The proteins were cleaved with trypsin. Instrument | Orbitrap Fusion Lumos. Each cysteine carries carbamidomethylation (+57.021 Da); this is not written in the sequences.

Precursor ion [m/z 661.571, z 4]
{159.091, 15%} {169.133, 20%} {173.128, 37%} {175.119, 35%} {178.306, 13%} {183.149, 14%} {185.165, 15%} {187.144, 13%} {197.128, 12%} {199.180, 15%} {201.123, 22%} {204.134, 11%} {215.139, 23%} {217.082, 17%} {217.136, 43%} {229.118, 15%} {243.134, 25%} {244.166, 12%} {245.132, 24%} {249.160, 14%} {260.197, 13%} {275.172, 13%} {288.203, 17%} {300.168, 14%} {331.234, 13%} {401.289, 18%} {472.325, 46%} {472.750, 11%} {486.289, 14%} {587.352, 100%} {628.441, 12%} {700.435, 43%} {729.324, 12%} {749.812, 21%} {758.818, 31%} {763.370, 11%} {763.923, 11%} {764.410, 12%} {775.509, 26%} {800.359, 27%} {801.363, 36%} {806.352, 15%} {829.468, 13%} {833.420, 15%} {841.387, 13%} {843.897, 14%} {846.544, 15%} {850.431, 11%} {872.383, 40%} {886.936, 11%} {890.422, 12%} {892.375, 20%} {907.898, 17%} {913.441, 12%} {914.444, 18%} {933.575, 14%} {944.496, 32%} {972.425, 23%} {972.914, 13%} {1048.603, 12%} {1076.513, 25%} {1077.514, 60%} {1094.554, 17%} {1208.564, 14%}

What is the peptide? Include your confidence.
1) IWYHYDQDHNGSIGGAELDALIR (confidence 99%)

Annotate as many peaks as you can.
175.119 [y1], 288.203 [y2], 401.289 [y3], 472.325 [y4], 587.352 [y5], 700.435 [y6], 829.468 [y7], 300.168 [b2], 758.818 [b12++], 872.383 [b15++], 907.898 [b16++], 972.425 [b17++], 749.812 [b12-H2O++], 806.352 [b13-H2O++], 159.091 [imm. W]
Another precursor seems to contribute: IMYLAEDYFR/2 at m/z 660.82, with 245.132 [b2], 729.324 [y5], 800.359 [y6], 913.441 [y7], 1076.513 [y8]